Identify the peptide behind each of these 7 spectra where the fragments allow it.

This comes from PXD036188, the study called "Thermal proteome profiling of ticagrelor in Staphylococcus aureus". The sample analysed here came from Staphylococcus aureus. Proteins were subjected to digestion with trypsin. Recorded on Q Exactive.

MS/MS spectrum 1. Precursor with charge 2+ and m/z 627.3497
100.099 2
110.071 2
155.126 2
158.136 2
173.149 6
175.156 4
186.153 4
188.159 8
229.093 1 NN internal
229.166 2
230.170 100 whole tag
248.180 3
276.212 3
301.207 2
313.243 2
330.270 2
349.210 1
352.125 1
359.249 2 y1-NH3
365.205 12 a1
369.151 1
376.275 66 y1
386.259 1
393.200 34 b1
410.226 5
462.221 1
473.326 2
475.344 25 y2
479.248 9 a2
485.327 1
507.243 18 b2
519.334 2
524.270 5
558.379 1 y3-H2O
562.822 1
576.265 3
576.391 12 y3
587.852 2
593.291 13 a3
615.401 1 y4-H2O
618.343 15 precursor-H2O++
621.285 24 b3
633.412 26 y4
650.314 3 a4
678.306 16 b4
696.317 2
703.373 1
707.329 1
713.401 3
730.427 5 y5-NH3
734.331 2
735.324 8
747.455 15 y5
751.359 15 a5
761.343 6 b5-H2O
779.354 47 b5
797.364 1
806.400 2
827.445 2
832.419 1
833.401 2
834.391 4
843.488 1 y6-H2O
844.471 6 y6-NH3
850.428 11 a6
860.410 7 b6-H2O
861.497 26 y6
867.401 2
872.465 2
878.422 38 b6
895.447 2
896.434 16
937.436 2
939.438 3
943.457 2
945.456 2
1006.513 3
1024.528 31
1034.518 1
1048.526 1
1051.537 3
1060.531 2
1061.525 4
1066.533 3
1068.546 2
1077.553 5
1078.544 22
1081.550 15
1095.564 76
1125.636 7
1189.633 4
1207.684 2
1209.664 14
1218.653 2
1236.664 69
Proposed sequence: (+229.16)-M(+31.99)NNGTVK(+229.16)
Confidence: 0.90
Mods: a TMT 6/10/11-plex tag on the N-terminus, dioxidation on M1 and a TMT 6/10/11-plex tag on K7 | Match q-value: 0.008 | Measured neutral mass: 1252.685 Da | Order not fixed by the main ion series: none

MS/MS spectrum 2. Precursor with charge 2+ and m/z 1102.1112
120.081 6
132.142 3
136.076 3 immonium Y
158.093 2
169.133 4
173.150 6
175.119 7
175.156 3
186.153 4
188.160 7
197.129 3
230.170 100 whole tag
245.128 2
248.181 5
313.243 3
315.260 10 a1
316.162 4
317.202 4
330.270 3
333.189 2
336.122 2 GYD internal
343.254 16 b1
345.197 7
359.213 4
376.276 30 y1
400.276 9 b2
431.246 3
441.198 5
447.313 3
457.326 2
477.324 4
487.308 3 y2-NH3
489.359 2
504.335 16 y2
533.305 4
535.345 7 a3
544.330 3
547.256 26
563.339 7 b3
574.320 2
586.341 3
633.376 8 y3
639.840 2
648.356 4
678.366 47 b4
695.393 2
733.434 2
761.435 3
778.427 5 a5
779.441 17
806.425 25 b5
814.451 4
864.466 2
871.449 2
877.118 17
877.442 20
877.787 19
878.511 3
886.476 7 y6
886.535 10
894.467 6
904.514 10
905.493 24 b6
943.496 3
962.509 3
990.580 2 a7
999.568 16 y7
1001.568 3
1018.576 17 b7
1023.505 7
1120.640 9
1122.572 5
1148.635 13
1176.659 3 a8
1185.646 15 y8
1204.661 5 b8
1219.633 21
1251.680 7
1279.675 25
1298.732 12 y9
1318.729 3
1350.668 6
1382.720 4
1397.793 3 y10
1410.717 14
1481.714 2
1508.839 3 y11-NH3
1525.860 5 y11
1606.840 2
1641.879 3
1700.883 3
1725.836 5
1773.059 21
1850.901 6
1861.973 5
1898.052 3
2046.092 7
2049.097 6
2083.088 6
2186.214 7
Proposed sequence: (+229.16)-LGYDQVLWLD(-18.01)GVEQK(+229.16)
Confidence: 0.85
Mods: a TMT 6/10/11-plex tag on the N-terminus, dehydration on D10 and a TMT 6/10/11-plex tag on K15 | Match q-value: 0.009 | Source protein: Probable branched-chain-amino-acid aminotransferase (ilvE, P63512) | Protein's organism: Staphylococcus aureus | Measured neutral mass: 2202.208 Da | Order not fixed by the main ion series: D10-V12

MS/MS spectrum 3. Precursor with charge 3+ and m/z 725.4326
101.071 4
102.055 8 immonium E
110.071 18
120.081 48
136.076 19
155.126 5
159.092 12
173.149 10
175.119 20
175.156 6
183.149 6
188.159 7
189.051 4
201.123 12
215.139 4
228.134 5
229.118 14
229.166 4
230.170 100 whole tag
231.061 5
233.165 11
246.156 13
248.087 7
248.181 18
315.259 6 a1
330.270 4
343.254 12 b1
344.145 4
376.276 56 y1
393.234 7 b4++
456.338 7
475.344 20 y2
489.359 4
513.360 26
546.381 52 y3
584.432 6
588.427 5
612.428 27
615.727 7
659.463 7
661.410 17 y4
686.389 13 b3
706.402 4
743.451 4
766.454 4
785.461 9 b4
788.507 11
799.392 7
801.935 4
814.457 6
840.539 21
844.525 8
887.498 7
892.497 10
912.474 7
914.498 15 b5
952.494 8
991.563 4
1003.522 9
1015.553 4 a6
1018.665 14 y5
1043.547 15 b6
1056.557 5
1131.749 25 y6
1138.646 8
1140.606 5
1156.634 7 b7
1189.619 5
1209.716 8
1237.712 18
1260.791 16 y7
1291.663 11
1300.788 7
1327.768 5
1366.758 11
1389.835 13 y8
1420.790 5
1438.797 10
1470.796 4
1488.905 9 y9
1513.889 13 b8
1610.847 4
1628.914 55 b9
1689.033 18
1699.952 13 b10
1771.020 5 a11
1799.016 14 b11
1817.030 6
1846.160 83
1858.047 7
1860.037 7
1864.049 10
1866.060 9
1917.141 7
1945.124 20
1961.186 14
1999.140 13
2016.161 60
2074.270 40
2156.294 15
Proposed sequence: (+229.16)-LDK(+100.02)VEELK(+229.16)DAVK(+229.16)
Confidence: 0.90
Mods: a TMT 6/10/11-plex tag on the N-terminus, succinylation on K3, a TMT 6/10/11-plex tag on K8 and a TMT 6/10/11-plex tag on K12 | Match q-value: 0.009 | Measured neutral mass: 2173.276 Da | Order not fixed by the main ion series: D2-K3

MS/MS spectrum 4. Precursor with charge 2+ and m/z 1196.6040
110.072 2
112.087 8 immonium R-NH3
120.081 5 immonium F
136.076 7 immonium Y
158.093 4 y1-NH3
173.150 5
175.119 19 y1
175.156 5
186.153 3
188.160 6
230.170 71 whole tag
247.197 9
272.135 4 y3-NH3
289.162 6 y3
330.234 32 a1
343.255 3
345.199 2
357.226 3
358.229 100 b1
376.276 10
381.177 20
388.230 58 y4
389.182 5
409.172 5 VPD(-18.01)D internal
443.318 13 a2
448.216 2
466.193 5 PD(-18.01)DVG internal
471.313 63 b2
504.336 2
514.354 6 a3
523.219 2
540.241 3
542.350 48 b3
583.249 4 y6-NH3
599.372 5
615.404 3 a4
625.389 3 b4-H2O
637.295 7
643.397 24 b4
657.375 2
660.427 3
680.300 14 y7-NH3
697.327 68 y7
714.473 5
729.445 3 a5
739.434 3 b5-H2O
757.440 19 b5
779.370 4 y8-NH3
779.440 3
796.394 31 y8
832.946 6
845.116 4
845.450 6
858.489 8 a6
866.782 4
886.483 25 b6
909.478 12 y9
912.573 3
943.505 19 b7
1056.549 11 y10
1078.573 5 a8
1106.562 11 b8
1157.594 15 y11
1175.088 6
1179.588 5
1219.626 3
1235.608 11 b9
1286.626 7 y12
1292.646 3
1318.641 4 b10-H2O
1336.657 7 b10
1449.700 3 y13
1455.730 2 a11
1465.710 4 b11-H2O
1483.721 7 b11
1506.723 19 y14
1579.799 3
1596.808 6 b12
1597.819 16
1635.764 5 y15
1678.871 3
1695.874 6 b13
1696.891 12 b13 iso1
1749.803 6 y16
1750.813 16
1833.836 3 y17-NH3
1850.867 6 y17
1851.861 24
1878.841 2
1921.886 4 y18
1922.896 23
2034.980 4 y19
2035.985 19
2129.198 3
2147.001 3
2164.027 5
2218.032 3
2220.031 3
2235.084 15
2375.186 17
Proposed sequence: (+229.16)-QLATNEGYETFIVPD(-18.01)DVGGR
Confidence: 0.45
Also possible: (+229.16)-QLATNEGYETFIVPDD(-18.01)VGGR [0.45]
Source protein: Glucose-6-phosphate isomerase (pgi, P64194) | Protein's organism: Staphylococcus aureus | Measured neutral mass: 2391.193 Da

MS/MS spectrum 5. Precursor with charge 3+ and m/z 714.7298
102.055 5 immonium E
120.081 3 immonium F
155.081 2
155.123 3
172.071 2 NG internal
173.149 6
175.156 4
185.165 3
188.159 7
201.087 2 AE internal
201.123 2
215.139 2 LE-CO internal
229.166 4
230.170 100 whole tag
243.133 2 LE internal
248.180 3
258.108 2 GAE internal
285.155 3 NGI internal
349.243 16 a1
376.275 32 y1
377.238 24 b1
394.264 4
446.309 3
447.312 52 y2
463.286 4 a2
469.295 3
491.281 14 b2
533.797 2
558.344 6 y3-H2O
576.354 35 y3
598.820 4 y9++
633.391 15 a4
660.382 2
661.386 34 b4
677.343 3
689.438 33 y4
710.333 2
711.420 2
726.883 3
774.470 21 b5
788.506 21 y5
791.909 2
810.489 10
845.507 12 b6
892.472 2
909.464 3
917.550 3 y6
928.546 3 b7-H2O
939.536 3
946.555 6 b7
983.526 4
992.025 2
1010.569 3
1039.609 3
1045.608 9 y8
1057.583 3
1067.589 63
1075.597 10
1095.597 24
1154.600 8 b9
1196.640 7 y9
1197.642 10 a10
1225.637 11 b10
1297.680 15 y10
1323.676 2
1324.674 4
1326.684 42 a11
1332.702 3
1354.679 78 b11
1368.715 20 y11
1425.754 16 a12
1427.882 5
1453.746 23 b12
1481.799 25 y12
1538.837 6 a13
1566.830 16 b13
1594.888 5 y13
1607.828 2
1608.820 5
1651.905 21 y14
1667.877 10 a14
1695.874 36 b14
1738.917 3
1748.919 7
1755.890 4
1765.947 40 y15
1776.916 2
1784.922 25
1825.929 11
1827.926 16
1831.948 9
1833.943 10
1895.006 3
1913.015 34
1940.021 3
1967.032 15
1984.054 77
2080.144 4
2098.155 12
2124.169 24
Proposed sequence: (+229.16)-FNGILATEGAEVLEAK(+229.16) with a sodium ion in place of a proton (+21.982 Da) (unlocalised)
Confidence: 0.90
Source protein: Small ribosomal subunit protein bS6 (rpsF, P66595) | Protein's organism: Staphylococcus aureus | Measured neutral mass: 2141.168 Da

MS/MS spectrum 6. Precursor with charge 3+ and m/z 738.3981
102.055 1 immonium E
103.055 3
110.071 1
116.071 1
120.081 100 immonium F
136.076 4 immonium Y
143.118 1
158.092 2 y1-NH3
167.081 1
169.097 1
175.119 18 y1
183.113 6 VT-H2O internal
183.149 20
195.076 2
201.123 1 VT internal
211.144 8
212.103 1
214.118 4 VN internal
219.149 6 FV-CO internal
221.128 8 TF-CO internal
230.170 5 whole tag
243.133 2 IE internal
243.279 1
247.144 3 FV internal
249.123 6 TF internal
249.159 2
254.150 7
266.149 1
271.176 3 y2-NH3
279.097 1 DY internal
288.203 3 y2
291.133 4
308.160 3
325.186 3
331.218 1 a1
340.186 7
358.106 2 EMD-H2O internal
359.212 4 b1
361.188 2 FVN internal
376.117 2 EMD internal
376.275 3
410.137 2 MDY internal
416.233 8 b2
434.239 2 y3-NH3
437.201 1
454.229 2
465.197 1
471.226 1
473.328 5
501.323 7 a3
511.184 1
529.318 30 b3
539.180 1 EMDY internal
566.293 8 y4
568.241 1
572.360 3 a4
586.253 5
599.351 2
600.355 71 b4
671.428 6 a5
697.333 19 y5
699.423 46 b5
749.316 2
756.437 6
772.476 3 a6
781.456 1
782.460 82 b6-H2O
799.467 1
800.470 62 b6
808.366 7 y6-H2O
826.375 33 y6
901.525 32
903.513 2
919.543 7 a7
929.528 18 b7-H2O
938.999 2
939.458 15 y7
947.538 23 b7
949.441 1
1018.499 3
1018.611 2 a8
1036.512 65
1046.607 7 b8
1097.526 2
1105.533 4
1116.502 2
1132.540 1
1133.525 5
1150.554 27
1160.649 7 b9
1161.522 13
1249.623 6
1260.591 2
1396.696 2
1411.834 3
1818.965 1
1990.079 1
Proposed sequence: (+229.16)-EGIAVTFVNP(+15.99)IEMDYIR with an M+1 precursor
Confidence: 0.90
Mods: a TMT 6/10/11-plex tag on the N-terminus and oxidation on P10 | Source protein: DEAD-box ATP-dependent RNA helicase CshA (cshA, Q99SH6) | Protein's organism: Staphylococcus aureus | Measured neutral mass: 2212.172 Da (M+1 peak) | Order not fixed by the main ion series: D14-Y15

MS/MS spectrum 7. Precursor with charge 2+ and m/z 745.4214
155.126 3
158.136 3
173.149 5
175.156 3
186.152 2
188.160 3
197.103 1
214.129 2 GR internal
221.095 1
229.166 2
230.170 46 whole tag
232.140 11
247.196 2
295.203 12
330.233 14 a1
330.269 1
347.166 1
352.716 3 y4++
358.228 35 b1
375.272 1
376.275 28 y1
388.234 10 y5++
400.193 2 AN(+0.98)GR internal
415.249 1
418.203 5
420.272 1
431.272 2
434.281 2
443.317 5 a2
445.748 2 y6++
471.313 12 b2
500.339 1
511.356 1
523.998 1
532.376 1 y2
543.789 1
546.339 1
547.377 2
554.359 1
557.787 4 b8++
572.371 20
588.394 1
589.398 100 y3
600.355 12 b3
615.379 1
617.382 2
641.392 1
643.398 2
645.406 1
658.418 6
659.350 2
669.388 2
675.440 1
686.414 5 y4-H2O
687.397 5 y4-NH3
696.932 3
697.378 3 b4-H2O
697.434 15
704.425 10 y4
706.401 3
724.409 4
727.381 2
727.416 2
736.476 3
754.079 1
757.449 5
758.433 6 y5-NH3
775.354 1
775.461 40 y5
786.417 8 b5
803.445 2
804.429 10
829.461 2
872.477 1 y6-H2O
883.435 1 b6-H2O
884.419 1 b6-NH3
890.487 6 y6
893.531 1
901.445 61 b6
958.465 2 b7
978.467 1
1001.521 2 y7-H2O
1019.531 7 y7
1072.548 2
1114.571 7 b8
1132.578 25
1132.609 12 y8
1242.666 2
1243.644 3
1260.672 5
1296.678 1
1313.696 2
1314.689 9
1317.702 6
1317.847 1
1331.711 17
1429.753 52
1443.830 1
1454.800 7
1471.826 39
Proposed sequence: (+229.16)-QIEDAN(+0.98)GRK(+229.16)
Confidence: 0.99
Mods: a TMT 6/10/11-plex tag on the N-terminus, deamidation on N6 and a TMT 6/10/11-plex tag on K9 | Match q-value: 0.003 | Source protein: DEAD-box ATP-dependent RNA helicase CshA (cshA, Q99SH6) | Protein's organism: Staphylococcus aureus | Measured neutral mass: 1488.828 Da | Order not fixed by the main ion series: none